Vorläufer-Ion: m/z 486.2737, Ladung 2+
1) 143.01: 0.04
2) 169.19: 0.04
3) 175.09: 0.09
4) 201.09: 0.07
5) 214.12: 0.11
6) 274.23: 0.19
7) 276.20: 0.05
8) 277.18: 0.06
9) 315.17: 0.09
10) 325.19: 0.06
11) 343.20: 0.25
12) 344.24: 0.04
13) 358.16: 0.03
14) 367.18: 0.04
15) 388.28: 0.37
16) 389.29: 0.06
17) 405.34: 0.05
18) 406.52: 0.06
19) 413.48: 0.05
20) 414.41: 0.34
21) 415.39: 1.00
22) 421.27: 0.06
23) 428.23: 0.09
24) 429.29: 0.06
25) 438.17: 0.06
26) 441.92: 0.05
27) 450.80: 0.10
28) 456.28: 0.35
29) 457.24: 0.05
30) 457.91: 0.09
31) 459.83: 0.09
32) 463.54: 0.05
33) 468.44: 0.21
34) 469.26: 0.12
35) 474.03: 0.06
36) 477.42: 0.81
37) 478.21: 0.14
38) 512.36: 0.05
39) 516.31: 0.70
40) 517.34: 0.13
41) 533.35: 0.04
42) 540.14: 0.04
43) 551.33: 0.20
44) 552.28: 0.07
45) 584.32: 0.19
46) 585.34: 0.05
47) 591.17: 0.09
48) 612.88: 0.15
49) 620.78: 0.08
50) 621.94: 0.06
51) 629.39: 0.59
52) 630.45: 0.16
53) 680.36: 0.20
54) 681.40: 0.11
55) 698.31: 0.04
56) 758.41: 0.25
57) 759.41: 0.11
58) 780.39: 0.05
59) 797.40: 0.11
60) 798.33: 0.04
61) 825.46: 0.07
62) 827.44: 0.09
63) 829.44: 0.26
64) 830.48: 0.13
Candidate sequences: {"AAAELQNVR": "99%"}
Modifications: none
Monoisotopic mass: 970.5196 Da
Error: +13.6 ppm
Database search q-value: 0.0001
Precursor neutral mass: 970.533 Da
Fragment assignments: 415.39 is y7++, 477.42 is precursor-H2O++, 516.31 is y4, 629.39 is y5, 388.28 is y3, 456.28 is b5, 829.44 is y7, 343.20 is b4, 758.41 is y6, 680.36 is b7-H2O, 274.23 is y2, 584.32 is b6, 630.45 is y5 M+1, 830.48 is y7 M+1, 517.34 is y4 M+1, 214.12 is b3, 681.40 is b7-H2O M+1, 759.41 is y6 M+1, 797.40 is b8, 450.80 is y8++, 175.09 is y1, 315.17 is y5++ or a4, 428.23 is a5, 389.29 is y3 M+1, 438.17 is b5-H2O, 325.19 is b4-H2O, 780.39 is b8-NH3, 457.24 is b5 M+1, 585.34 is b6 M+1, 698.31 is b7, 143.01 is b2, 798.33 is b8 M+1

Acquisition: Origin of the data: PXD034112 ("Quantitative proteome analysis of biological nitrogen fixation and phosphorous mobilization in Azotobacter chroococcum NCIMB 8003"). Conditions of this sample: organism: Azotobacter chroococcum; strain: NCIMB 8003; material: cells. Protease for the digest: trypsin. The spectra come from Orbitrap Fusion, and fragmentation was by CID. Fragment masses are of low resolution, good to about 0.5 m/z.